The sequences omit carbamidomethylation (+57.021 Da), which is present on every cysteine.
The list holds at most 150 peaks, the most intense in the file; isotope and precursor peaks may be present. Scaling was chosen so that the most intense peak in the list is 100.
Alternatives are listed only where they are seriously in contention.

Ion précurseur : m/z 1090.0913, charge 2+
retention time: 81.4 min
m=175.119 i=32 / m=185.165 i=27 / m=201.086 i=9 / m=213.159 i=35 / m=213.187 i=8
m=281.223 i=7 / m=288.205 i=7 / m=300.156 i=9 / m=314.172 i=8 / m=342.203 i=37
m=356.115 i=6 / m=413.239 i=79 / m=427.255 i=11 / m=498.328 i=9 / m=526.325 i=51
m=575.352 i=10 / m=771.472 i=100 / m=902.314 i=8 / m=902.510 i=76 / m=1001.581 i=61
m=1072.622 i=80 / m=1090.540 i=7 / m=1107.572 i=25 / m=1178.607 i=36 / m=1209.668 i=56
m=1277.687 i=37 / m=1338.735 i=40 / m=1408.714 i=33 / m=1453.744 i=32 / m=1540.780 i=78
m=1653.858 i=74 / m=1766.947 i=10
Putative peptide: IVEAILSDEHAVMPVSTVLR
Posterior probability: 0.99
Mods: none
Molecular formula: C96H163N25O30S
Precursor mass error: -1.7 ppm
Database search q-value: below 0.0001
Neutral mass: 2178.168 Da
Stretches of unproven order: I1-V2, P14-V15, S16-V18
Identified fragments: y1 = 175.119, a2 = 185.165, int EA = 201.086, b2 = 213.159, y2 = 288.205, int VEA = 300.156, int EAI = 314.172, b3 = 342.203, b4 = 413.239, int EAIL = 427.255, a5 = 498.328, b5 = 526.325, y5 = 575.352, y7 = 771.472, y8 = 902.510, y9 = 1001.581, y10 = 1072.622, b10 = 1107.572, b11 = 1178.607, y11 = 1209.668, b12 = 1277.687, y12 = 1338.735, b13 = 1408.714, y13 = 1453.744, y14 = 1540.780, y15 = 1653.858, y16 = 1766.947

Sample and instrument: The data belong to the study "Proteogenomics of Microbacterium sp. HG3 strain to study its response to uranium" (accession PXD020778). Species of origin: Microbacterium sp. The sample: strain: HG3. Digestion enzyme: trypsin. The spectra were recorded on Q Exactive HF.